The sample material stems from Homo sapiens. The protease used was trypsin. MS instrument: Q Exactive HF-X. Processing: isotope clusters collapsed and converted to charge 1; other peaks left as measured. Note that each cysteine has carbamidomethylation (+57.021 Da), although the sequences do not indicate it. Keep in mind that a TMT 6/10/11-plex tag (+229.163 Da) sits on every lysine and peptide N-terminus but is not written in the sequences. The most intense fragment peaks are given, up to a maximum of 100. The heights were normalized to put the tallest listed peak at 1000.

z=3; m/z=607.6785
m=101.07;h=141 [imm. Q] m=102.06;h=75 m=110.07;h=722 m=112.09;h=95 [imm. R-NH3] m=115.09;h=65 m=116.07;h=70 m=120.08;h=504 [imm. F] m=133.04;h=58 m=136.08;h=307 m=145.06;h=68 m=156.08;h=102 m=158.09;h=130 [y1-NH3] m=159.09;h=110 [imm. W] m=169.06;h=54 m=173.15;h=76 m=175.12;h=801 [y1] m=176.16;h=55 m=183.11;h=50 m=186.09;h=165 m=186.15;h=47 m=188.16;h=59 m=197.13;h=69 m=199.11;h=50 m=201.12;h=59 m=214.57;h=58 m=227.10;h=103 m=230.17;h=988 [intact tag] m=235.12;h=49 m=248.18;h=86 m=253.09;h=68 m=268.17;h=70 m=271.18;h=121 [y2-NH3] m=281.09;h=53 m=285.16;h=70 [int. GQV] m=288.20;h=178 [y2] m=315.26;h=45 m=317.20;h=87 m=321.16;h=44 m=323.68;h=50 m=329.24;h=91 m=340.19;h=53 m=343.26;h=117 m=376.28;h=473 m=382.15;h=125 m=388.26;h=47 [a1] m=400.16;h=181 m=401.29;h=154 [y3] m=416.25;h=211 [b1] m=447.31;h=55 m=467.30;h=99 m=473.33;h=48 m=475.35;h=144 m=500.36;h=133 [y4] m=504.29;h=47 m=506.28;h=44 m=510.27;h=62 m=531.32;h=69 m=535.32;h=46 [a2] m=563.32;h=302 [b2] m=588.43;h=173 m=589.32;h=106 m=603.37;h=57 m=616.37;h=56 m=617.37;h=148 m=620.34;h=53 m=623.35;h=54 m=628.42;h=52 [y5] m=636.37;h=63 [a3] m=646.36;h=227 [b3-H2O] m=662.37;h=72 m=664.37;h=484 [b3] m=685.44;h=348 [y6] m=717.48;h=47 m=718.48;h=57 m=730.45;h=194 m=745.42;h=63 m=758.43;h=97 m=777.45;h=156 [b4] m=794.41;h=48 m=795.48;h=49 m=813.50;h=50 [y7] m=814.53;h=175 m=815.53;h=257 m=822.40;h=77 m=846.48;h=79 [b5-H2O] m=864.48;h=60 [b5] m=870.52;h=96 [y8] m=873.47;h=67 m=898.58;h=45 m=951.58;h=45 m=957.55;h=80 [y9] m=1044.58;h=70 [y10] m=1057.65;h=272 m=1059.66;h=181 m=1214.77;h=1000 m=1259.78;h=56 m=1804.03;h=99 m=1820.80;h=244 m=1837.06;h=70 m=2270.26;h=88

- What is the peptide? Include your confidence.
  WFTLSSGQGQVLLR
Assignment confidence: 0.99

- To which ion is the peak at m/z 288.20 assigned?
  The m/z 288.20 peak is y2, meaning the last 2 residues (LR), charge 1+.

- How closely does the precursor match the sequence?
  The computed m/z is 607.6789; the error is therefore -0.6 ppm.